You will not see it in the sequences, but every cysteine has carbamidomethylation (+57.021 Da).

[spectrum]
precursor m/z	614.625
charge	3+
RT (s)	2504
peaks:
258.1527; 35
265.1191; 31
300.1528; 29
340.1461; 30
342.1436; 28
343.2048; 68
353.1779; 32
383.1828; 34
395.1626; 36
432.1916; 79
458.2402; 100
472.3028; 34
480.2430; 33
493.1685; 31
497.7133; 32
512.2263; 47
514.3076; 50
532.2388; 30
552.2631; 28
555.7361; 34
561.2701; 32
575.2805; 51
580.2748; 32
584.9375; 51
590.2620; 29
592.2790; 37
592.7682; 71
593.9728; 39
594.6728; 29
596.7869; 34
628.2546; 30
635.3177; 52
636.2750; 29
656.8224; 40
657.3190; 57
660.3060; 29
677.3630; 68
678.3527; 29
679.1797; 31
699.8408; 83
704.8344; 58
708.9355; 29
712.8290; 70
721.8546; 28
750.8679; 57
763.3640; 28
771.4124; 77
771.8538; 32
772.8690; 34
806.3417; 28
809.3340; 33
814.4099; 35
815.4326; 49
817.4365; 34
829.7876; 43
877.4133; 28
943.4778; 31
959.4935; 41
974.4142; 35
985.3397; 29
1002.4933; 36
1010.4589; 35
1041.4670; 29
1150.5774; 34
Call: ADLTEYFSTHYK[Carbamyl]APR
Conf.: 0.90
Modifications: carbamylation on K12
Share of listed intensity explained: 31%
Bond coverage: 9 of 14
Precursor neutral mass: 1840.853 Da
Order taken from the database: A1-L3, T4-E5, A13-R15
What each peak is: 458.2402 is y7 2+ | 712.8290 is y11-NH3 2+ | 343.2048 is y3 | 677.3630 is y5 | 657.3190 is y10 2+ isotope | 575.2805 is y9 2+ | 514.3076 is y4 | 512.2263 is b5-H2O | 656.8224 is y10 2+ | 1002.4933 is y8 | 814.4099 is y6 | 1010.4589 is b9-H2O | 383.1828 is b4-H2O | 771.8538 is y12 2+ | 300.1528 is b3 | 877.4133 is y14-NH3 2+ | 763.3640 is y12-NH3 2+

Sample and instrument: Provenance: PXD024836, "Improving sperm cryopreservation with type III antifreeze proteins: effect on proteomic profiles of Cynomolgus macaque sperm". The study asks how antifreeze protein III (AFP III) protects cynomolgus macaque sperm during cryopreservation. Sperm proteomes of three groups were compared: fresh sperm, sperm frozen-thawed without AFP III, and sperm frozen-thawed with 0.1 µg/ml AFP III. Recorded for this sample: organism: Macaca fascicularis; material: sperm. Proteolysis was carried out with trypsin. Note that the instrument was timsTOF Pro.